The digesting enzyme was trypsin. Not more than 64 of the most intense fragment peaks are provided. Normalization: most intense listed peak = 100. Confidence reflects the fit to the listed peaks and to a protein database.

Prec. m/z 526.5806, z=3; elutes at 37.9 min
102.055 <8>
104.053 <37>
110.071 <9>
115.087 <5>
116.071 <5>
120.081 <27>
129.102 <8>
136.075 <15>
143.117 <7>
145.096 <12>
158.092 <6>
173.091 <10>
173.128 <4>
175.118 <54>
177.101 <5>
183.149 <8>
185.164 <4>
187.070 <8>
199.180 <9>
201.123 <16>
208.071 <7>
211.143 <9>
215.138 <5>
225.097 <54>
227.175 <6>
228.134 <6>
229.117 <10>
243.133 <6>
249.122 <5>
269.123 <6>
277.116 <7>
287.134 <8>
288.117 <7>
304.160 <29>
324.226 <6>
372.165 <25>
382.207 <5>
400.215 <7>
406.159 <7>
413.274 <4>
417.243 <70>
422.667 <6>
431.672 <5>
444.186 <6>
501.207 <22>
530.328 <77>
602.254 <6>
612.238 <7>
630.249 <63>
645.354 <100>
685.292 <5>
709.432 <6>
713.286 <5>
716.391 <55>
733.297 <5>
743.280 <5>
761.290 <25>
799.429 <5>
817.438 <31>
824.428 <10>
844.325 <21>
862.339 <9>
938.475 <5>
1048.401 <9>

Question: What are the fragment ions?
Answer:
- y1, 175.12
- y2, 304.16
- y3, 417.24
- y4, 530.33
- y5, 645.35
- y6, 716.39
- y7, 817.44
- b2, 225.10
- b3, 372.17
- b4, 501.21
- b5, 630.25
- b6, 761.29
- b7, 862.34
- b7++, 431.67
- b9, 1048.40
- y1-NH3, 158.09
- y2-NH3, 287.13
- y3-NH3, 400.22
- y7-H2O, 799.43
- b5-H2O, 612.24
- b6-H2O, 743.28
- b7-H2O, 844.33
- b7-H2O++, 422.67
- a5, 602.25
- a6, 733.30
- TA-CO internal, 145.10
- TA internal, 173.09
- AD internal, 187.07
- LL-CO internal, 199.18
- DL-CO internal, 201.12
- LE-CO internal, 215.14
- LL internal, 227.18
- DL internal, 229.12
- LE internal, 243.13
- FE-CO internal, 249.12
- FE internal, 277.12
- TAD internal, 288.12
- FEE internal, 406.16
- E immonium, 102.06
- M immonium, 104.05
- H immonium, 110.07
- F immonium, 120.08

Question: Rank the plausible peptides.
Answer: SHFEEMTADLLER
How sure: confident, 99%
Alternatives: none close

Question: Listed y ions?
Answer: y1, y2, y3, y4, y5, y6 and y7.

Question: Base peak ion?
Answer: At m/z 645.354: y5, corresponding to the last 5 residues (DLLER), charge 1+.

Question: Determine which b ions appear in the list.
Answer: b2, b3, b4, b5, b6, b7 and b9.

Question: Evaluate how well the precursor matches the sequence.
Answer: Calculation gives m/z 526.5803, hence an error of +0.5 ppm.